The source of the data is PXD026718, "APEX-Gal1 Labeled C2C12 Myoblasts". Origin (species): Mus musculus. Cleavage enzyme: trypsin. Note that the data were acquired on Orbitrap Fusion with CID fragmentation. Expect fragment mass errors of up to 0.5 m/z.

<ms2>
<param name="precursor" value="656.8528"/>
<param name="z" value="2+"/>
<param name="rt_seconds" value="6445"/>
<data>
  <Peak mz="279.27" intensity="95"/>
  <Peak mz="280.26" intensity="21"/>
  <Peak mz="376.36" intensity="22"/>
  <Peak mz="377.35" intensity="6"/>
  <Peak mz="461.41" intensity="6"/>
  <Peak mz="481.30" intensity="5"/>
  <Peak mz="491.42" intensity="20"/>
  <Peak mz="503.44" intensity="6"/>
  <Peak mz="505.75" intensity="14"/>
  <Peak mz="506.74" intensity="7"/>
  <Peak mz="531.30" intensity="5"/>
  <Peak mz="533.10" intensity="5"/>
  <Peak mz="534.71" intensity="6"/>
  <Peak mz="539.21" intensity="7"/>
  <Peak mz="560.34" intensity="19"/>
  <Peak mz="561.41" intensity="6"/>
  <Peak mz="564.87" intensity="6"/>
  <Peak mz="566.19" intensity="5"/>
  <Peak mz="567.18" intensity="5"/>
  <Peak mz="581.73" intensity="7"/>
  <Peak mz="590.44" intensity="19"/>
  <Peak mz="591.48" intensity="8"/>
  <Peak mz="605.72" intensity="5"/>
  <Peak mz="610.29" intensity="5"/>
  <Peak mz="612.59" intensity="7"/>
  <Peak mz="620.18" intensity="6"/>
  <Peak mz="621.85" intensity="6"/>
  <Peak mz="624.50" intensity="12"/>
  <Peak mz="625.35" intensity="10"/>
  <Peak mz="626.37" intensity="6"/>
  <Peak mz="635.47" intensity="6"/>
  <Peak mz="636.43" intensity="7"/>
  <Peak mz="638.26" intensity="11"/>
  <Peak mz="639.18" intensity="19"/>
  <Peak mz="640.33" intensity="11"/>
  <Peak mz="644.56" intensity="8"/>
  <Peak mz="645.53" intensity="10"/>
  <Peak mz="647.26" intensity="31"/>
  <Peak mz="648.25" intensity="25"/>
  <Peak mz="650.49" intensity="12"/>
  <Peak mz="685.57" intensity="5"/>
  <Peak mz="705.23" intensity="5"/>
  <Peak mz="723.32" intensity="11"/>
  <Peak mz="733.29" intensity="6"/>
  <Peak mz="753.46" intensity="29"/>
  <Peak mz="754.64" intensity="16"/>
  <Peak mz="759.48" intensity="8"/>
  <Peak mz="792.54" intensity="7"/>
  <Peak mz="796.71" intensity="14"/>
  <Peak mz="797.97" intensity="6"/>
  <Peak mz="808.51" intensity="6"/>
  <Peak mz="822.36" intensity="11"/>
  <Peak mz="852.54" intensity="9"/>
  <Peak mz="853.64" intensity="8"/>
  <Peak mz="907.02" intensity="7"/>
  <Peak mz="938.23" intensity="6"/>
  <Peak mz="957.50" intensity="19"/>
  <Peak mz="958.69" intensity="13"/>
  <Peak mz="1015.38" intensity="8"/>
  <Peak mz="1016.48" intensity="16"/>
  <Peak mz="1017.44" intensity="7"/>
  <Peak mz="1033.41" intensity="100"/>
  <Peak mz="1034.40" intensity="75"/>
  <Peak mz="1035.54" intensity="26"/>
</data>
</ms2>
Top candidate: SPFEVYVDK(tmt)
Confidence: high
Also possible: -
Mods: a TMT 6/10/11-plex tag on K9 | Molecular formula: C59[13C]4H94N11[15N]O18 | Mass error: -0.2 ppm | Matched intensity: 20% | Protein match: Filamin-A (Flna, Q8BTM8) | Location: 368-376 | Taxon: Mus musculus
Peaks accounted for:
y1: 376.36
b4: 461.41
y2: 491.42
b5: 560.34
b5 13C: 561.41
y7(2+): 564.87
y3: 590.44
y3 13C: 591.48
b6: 723.32
y4: 753.46
y4 13C: 754.64
b7: 822.36
y5: 852.54